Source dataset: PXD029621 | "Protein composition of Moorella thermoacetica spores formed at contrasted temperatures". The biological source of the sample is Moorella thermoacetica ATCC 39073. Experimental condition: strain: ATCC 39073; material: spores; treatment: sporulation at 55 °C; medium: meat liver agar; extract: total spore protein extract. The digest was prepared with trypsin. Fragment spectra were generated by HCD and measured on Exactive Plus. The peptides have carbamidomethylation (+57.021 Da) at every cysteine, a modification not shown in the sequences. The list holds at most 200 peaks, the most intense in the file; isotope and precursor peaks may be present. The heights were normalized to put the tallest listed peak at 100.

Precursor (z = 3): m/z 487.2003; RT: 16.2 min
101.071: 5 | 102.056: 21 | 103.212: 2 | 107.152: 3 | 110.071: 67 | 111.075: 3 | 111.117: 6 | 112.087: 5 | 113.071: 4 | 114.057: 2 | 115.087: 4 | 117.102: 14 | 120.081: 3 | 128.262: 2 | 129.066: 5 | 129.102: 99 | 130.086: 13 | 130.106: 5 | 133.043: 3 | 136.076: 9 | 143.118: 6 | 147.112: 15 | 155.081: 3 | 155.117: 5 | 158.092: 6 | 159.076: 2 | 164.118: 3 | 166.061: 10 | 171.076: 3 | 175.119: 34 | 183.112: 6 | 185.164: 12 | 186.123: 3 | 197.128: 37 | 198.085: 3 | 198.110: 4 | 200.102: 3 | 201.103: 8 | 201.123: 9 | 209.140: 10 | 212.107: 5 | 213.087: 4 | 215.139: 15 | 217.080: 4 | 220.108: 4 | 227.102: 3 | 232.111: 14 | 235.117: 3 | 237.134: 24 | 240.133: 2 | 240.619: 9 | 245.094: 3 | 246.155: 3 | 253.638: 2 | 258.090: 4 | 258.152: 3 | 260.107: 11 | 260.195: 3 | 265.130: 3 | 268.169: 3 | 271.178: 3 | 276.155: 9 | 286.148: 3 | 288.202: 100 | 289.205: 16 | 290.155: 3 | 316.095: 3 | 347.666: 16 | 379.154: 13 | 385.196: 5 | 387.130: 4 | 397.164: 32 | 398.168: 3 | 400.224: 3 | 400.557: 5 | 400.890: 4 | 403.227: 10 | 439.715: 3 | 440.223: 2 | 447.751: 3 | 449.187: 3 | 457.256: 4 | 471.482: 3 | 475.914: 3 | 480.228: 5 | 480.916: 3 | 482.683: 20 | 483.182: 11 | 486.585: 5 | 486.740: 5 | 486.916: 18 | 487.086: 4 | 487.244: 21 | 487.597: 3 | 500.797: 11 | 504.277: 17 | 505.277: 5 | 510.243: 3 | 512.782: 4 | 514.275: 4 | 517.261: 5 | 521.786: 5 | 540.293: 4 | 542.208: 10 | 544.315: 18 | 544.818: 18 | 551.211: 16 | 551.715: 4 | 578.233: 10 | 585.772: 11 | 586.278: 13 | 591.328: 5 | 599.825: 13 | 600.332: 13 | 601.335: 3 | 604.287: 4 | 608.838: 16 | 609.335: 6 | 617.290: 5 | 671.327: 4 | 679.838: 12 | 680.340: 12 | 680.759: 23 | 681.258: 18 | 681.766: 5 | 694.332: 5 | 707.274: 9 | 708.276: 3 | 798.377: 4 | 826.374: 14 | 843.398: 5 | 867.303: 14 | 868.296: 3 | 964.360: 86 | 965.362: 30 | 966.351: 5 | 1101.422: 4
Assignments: 102.056 Imm-E | 110.071 Imm-H | 111.075 Imm-H M+1 | 112.087 Imm-R-NH3 | 133.043 Imm-C(cam) | 158.092 y1-NH3 | 175.119 y1 | 232.111 a2 | 260.107 b2 | 387.130 internal-PCE | 397.164 internal-CVH | 398.168 internal-CVH M+1 | 449.187 y3 | 482.683 y7^2+ | 483.182 y7^2+ M+1 | 542.208 y8-H2O^2+ | 551.211 y8^2+ | 551.715 y8^2+ M+1 | 578.233 y4 | 680.759 y10^2+ | 681.258 y10^2+ M+1 | 681.766 y10^2+ M+2 | 707.274 y5 | 708.276 y5 M+1 | 867.303 y6 | 964.360 y7 | 965.362 y7 M+1 | 1101.422 y8
Best match: VCVHPCEENCR
Probability correct: 99%
Also possible: none in contention
PTMs: only the fixed ones | Monoisotopic mass: 1458.5802 Da | Intensity explained: 33% | Cleavages seen: 9 of 10 | Order taken from the database: N9-C10